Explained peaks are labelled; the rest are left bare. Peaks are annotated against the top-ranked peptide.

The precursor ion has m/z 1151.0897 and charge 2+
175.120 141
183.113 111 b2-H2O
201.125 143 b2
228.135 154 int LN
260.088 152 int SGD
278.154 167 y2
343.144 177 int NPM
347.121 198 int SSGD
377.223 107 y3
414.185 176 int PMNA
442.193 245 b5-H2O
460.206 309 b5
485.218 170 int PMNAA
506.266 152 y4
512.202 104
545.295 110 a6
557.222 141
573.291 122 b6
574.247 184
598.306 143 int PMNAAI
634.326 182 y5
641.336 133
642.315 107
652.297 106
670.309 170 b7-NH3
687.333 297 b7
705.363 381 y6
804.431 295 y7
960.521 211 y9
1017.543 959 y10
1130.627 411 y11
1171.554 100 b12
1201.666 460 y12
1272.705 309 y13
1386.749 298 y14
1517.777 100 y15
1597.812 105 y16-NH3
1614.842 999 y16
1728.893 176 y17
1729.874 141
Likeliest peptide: ISSGDLNPMNAAIGGVVAQEVMK
Posterior probability: 0.99
Modified residues: none
Formula: C97H165N27O33S2
Precursor mass error: +6.3 ppm
Matched intensity: 88%
Source protein: E1 ubiquitin-activating enzyme (A0A8R2AJ07)
Protein positions: 382-404
Taxon: Bombyx mori
Measured neutral mass: 2300.165 Da
Order taken from the database: I1-S2, S3-D5, G15-V16, M22-K23

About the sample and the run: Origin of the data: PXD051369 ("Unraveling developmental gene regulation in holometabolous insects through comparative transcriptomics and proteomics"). Taxon: Bombyx mori. Recorded for this sample: material: whole animal; time: pupa, day 3 post-pupation; stage: pupa. Protein cleavage by trypsin. Setup: Orbitrap Exploris 480, HCD.